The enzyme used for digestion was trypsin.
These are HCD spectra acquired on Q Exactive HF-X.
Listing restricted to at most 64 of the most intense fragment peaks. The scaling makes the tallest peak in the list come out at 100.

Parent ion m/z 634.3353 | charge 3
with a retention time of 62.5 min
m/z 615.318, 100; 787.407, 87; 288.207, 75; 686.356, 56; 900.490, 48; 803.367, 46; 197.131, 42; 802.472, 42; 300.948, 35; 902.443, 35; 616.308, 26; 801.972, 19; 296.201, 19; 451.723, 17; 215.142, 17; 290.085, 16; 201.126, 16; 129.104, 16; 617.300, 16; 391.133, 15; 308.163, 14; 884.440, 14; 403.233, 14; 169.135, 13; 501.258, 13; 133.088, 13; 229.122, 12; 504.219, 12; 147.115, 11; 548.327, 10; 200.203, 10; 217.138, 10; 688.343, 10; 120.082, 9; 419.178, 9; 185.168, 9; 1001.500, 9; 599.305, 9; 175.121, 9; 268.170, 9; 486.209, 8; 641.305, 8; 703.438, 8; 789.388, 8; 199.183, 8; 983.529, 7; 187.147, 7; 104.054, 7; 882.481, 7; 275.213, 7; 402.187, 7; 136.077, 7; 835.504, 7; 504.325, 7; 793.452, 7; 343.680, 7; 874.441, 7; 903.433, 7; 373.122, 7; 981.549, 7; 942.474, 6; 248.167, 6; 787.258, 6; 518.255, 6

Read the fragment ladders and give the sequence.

For the precursor at m/z 634.3353 in charge state 3+, the neutral mass is 1899.984 Da.

The y series is read from the C-terminus and starts from water plus a proton (19.018):
y1 175.121: +156.103 = R
y2 288.207: +113.086 = L/I
y3 403.233: +115.026 = D
y5 615.318: +212.085 = tentatively D + P, order unknown
y6 686.356: +71.038 = A
y7 787.407: +101.051 = T
y8 900.490: +113.083 = L/I
The last y ion falls 1000.50 short of MH+, which corresponds to a gap that this step does not resolve

b series, read from the N-terminus, starting from a proton (1.007):
b2 290.085: +289.078 = tentatively C(+57.02) + E, order unknown
b3 391.133: +101.048 = T
b4 504.219: +113.086 = L/I
b5 617.300: +113.081 = L/I
b6 688.343: +71.043 = A
b7 803.367: +115.024 = D
b8 902.443: +99.076 = V
b9 1001.500: +99.057 = V

Reading, N- to C-terminus: [289.078 Da]TLLADVVLTA[212.085 Da]DLR (unresolved stretches are given as masses). I and L are not distinguished.

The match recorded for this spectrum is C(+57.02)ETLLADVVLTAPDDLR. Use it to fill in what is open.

- C(+57.02)E: calculated 289.073, observed 289.078
- PD: calculated 212.080, observed 212.085
Total: 1899.961 Da calculated, 1899.984 Da from the precursor.

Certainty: very high
Assignments:
- 615.318: y5
- 787.407: y7
- 288.207: y2
- 686.356: y6
- 900.490: y8
- 803.367: b7
- 197.131: internal TL-H2O
- 902.443: b8
- 215.142: internal TL
- 290.085: b2
- 201.126: internal DL-CO
- 617.300: b5
- 391.133: b3
- 308.163: y5++
- 403.233: y3
- 229.122: internal DL
- 504.219: b4
- 688.343: b6
- 1001.500: b9
- 175.121: y1
- 486.209: b4-H2O
- 187.147: internal TL-CO
- 882.481: y8-H2O
- 343.680: y6++
- 874.441: a8
- 373.122: b3-H2O
- 981.549: y9-H2O